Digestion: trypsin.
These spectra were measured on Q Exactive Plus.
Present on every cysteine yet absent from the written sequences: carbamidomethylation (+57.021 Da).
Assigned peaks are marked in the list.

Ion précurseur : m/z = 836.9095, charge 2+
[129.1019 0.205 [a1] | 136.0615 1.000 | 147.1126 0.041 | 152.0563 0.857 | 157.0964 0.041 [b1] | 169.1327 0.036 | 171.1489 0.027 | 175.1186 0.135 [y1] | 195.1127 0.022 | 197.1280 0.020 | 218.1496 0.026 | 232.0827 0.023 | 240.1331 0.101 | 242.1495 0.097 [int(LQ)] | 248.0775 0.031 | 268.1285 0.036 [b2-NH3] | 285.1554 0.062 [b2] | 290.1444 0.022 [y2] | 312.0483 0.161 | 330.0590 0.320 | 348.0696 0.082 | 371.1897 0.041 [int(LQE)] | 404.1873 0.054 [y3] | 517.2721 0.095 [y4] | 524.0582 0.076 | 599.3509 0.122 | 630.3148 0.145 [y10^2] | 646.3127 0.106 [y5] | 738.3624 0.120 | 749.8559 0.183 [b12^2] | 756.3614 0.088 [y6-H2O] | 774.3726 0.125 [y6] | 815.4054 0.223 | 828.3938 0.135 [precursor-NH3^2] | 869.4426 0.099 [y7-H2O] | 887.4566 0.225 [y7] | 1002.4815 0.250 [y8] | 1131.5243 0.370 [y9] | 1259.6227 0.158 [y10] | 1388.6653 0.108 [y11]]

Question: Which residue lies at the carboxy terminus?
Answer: R, that is, arginine.

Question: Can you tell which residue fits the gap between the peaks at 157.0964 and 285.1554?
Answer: The interval measures 128.0590 and matches glutamine (Q), residue mass 128.0586.

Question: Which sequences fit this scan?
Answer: [+43.0058]-LQEKEDLQELNDR
Confidence: 0.90
Other candidates: none found